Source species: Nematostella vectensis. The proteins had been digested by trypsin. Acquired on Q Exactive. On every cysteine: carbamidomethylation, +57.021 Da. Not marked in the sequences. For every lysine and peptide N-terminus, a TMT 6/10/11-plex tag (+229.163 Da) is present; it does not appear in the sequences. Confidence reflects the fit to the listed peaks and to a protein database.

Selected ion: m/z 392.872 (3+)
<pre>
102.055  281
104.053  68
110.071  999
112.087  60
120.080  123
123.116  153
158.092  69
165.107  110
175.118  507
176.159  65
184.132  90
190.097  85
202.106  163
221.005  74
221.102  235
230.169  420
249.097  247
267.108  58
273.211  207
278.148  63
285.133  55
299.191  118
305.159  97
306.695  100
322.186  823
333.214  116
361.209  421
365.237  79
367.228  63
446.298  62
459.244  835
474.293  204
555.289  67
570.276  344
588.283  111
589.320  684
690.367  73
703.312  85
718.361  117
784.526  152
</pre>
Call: MLDEHFR
Certainty: secure, 99%
Explained intensity: 79%
Bonds covered: 6 of 6
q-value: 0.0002
Protein match: RNA helicase (NEMVEDRAFT_v1g168440, A7SAN9)
Organism: Nematostella vectensis
Residues whose order the peaks leave open: none
Peak annotations: 102.055: imm. E; 104.053: imm. M; 110.071: imm. H; 112.087: imm. R-NH3; 120.080: imm. F; 158.092: y1-NH3; 175.118: y1; 230.169: tag ion; 249.097: int EH-H2O; 267.108: int EH; 285.133: int HF; 305.159: y2-NH3; 322.186: y2; 333.214: a1; 361.209: b1; 446.298: a2; 459.244: y3; 474.293: b2; 570.276: y4-H2O; 588.283: y4; 589.320: b3; 690.367: a4; 703.312: y5; 718.361: b4